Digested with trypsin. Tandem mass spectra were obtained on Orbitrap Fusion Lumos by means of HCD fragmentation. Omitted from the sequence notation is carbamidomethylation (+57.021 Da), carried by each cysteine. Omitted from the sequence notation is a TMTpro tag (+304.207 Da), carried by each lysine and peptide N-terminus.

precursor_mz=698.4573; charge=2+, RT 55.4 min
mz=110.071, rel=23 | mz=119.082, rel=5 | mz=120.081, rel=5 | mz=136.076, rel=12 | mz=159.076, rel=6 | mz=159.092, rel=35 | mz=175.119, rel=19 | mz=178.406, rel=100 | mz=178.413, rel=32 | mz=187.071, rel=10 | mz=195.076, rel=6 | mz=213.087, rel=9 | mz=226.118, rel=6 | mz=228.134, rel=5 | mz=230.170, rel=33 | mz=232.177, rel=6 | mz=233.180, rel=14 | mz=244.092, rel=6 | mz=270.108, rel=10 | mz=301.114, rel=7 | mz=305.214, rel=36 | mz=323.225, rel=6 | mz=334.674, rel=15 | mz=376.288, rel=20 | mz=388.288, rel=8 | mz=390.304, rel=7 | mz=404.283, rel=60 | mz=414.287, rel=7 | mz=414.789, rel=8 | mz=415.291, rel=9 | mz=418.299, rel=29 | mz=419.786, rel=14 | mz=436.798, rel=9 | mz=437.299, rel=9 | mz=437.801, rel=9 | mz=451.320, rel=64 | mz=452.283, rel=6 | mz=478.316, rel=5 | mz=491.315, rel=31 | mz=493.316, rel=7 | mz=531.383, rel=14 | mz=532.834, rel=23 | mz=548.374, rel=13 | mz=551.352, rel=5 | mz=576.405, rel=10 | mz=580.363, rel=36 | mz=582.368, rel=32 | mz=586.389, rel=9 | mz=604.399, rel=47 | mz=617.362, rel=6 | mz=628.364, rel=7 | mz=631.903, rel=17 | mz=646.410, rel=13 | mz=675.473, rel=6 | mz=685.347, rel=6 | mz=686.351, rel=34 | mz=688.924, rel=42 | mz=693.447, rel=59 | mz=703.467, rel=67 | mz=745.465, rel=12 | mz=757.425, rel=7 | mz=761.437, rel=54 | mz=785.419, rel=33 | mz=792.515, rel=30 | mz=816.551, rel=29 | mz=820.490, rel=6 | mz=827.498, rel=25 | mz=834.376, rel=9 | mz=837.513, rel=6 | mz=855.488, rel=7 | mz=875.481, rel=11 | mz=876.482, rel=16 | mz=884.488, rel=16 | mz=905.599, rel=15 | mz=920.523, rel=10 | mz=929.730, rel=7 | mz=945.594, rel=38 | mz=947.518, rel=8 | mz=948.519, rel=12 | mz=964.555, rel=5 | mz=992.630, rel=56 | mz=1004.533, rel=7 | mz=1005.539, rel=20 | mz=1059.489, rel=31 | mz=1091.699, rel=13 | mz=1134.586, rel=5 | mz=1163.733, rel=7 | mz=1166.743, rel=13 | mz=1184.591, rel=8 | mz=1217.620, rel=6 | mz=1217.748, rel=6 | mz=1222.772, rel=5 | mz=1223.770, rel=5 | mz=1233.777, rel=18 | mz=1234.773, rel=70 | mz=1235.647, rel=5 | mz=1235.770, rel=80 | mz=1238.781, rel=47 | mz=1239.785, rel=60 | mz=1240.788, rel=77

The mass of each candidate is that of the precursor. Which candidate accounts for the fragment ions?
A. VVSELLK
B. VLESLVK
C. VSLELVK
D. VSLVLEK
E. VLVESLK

Answer D: VSLVLEK. Matched b and y ion counts: 4 for A, 5 for B, 8 for C, 12 for D and 5 for E.

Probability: 99%
Explained peaks: 305.214 is tag ion, 376.288 is a1, 404.283 is b1, 451.320 is y1, 491.315 is b2, 576.405 is a3, 580.363 is y2, 586.389 is b3-H2O, 604.399 is b3, 675.473 is a4, 693.447 is y3, 703.467 is b4, 792.515 is y4, 816.551 is b5, 905.599 is y5, 945.594 is b6, 992.630 is y6